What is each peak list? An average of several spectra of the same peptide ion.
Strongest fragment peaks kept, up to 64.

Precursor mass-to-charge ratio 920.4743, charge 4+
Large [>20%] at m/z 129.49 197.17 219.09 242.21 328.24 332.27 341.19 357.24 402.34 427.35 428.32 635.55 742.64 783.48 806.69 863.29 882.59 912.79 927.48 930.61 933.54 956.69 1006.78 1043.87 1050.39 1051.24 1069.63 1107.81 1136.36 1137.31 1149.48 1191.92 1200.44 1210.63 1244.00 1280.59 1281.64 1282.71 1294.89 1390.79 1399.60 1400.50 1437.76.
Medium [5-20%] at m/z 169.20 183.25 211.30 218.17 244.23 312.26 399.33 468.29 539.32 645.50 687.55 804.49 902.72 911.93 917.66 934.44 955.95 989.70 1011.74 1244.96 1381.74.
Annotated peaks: {"y_12²⁺": 635.55, "y_14²⁺": 742.64, "y_15²⁺": 806.69, "y_17²⁺": 912.79, "y_18²⁺": 955.95, "y_19²⁺": 1006.78, "y_20²⁺": 1050.39, "y_21²⁺": 1107.81, "y_22²⁺": 1136.36, "y_23²⁺": 1200.44, "y_24²⁺": 1244.00, "y_27²⁺": 1399.60, "y_27³⁺": 933.54, "b_2": 242.21, "b_3": 357.24, "b_7": 783.48, "b_8": 882.59, "b_12": 1280.59, "b_22²⁺": 1149.48, "y_25³⁺ or y_16²⁺": 863.29}
Putative peptide: IQDVPVMVPLTSQGDSTSVIQTLPGSSVHESGTRR - 90%
Calculated monoisotopic mass: 3677.8683 Da
Matched intensity: 43%
Order taken from the database: I1-Q2, V4-M7, P9-T11, V19-I20, P24-R35

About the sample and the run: Organism of origin: Zea mays. Which fragmentation method? HCD. Fragments were measured at unit resolution, so match them within 0.5 m/z.